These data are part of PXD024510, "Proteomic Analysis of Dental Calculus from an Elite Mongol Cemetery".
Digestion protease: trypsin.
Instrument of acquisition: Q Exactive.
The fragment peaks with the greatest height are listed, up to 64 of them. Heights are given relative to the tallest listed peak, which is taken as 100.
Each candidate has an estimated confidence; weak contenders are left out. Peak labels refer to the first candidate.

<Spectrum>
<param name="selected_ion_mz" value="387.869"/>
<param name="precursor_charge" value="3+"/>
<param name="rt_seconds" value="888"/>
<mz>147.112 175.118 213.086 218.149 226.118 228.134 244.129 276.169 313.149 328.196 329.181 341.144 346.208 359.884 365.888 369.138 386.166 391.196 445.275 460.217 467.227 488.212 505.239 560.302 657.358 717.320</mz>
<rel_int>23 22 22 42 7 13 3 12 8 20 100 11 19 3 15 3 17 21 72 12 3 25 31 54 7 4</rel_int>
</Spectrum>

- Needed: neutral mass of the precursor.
  From (m/z − 1.00728) × 3 we get 1160.585 Da.

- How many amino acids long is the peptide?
  The peptide is 10 residues long.

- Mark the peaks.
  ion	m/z
y1 +K	147.112
y2 +A	218.149
y3 +Q	346.208
y4 +V	445.275
y5 +D	560.302
y6 +P	657.358
y6^2	329.181
b2 +FK	276.169
b3 +D	391.196
b4 +N	505.239
b6 +PD	717.320
y3-H2O	328.196
b4-NH3	488.212
int. PD	213.086
int. VQ	228.134
int. KD	244.129

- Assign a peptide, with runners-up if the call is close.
  - FKDNPDVQAK	very high

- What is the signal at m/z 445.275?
  The ion observed at m/z 445.275 is y4. It represents the last 4 residues (VQAK), charge 1+.

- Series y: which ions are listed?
  y1, y2, y3, y4, y5 and y6.